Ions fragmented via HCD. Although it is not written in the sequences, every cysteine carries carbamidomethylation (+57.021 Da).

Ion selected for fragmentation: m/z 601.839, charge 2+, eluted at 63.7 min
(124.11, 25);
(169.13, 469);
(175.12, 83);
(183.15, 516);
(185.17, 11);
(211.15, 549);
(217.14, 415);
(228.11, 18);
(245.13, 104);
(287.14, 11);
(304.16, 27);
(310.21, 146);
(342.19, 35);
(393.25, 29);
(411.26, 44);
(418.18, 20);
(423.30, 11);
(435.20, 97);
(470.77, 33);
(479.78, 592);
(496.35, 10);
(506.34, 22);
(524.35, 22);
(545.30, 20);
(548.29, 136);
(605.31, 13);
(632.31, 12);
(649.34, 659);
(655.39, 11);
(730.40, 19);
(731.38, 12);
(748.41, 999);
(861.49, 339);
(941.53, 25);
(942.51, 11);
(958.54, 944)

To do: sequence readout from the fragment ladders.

The precursor at m/z 601.839, charge 2+, has a neutral mass of 1201.663 Da.

Series: y; read from: C-terminus; start: water plus a proton (19.018):
y1 175.12: +156.10 = R
y2 304.16: +129.04 = E
y3 435.20: +131.04 = M
y4 548.29: +113.09 = L/I
y5 649.34: +101.05 = T
y6 748.41: +99.07 = V
y7 861.49: +113.08 = L/I
y8 958.54: +97.05 = P
Beyond the last y ion, up to the whole peptide (MH+): 244.13 = a gap consistent with F + P, or L/I + M

b series, read from the N-terminus, starting from a proton (1.007):
b2 245.13: +244.12 = a gap consistent with F + P, or L/I + M
b3 342.19: +97.06 = P
b? 655.39: +313.20 = an open gap

Partial sequence: (244.12 Da)PLVTLMER. L stands for leucine or isoleucine, which have the same mass.

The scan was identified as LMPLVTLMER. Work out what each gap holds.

244.12 Da is LM, whose residues add up to 244.125.
The peptide's calculated mass is 1201.656 Da.

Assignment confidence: 99%
Fragment assignments: 175.12 (y1); 183.15 (internal-PL-CO); 211.15 (internal-PL); 217.14 (a2); 245.13 (b2); 287.14 (y2-NH3); 304.16 (y2); 310.21 (internal-PLV); 342.19 (b3); 411.26 (internal-PLVT); 418.18 (y3-NH3); 435.20 (y3); 470.77 (y8-H2O++); 479.78 (y8++); 524.35 (internal-PLVTL); 545.30 (y9++); 548.29 (y4); 632.31 (y5-NH3); 649.34 (y5); 655.39 (b6); 730.40 (y6-H2O); 731.38 (y6-NH3); 748.41 (y6); 861.49 (y7); 941.53 (y8-NH3); 958.54 (y8)